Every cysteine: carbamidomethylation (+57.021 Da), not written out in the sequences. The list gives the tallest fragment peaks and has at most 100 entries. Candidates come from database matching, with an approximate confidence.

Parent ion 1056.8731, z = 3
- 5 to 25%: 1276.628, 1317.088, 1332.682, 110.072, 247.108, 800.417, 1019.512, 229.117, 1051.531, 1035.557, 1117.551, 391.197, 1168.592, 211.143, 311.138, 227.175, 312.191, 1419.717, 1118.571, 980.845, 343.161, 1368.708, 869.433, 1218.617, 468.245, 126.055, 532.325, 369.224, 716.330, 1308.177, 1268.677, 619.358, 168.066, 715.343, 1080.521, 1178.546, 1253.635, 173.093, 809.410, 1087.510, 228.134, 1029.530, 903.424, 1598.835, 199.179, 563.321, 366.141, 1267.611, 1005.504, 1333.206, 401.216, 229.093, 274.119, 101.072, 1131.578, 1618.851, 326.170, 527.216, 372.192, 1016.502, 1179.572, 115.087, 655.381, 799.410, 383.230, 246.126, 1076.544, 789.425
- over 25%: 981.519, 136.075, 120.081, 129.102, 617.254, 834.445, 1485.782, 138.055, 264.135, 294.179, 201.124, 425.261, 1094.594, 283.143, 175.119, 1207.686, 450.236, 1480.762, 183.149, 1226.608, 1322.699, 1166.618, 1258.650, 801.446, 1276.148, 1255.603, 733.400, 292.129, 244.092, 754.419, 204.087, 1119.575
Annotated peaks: 981.519 y8, 136.075 imm(Y), 120.081 imm(F), 617.254 b5-NH3, 834.445 y7, 1485.782 y12, 264.135 a2, 1094.594 y9, 175.119 y1, 1207.686 y10, 1322.699 y11, 733.400 y6, 292.129 b2, 1332.682 y22(2+), 391.197 b3, 343.161 internal VNE, 1218.617 b20(2+), 532.325 y4, 716.330 b6-NH3, 619.358 y5, 715.343 b6-H2O, 1598.835 y13, 274.119 b2-H2O, 101.072 a1
Interpretation: QYVNEVFNFSVDKLYDLLFTNSPFLR (99%)
Modifications: none | Elemental formula: C150H218N34O42 | Precursor error: +0.2 ppm | Protein: Protein Aster-B (Gramd1b, Q80TI0) | Precursor neutral mass: 3167.597 Da

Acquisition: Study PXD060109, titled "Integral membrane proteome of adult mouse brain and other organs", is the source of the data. Taxonomy: Mus musculus. Sample details: genotype: wild type; material: kidney; extract: integral membrane fraction (carbonate-extracted); time: adult. Proteins were proteolysed with trypsin.